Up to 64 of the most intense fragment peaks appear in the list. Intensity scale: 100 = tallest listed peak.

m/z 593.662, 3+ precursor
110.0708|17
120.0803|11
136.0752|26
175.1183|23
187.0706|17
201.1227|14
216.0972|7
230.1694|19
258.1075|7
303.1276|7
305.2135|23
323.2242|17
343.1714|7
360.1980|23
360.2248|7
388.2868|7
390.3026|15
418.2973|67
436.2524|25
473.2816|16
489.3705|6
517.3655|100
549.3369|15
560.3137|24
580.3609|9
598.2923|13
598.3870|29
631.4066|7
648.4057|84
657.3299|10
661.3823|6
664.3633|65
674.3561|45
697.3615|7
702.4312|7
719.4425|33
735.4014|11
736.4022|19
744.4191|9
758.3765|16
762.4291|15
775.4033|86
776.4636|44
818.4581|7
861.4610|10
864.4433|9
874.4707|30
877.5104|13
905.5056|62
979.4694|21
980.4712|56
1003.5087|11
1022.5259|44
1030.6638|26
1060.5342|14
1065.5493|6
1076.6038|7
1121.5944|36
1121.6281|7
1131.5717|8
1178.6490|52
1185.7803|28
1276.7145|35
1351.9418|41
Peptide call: (+304.21)-LVMAGEVTNSLGQR 99%
Matched intensity: 53%; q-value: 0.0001; Source protein: DNA (cytosine-5)-methyltransferase 1 (Dnmt1, P13864); Neutral mass: 1777.964 Da
Marked peaks:
- y1, 175.12
- y3, 360.20
- y4, 473.28
- y5, 560.31
- y6, 674.36
- y7, 775.40
- y8, 874.47
- y9, 1003.51
- y10, 1060.53
- y11, 1131.57
- b1, 418.30
- b2, 517.37
- b3, 648.41
- b4, 719.44
- b5, 776.46
- b6, 905.51
- y3-NH3, 343.17
- y6-NH3, 657.33
- y7-NH3, 758.38
- a1, 390.30
- a2, 489.37
- a6, 877.51
- GE internal, 187.07
- VT internal, 201.12
- TN internal, 216.10
- AGE internal, 258.11
- TNS internal, 303.13
- tag ion, 305.21

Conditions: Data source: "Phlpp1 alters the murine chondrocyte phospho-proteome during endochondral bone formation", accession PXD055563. The sample originates from Mus musculus. Digestion: trypsin. Instrument | Orbitrap Fusion Lumos.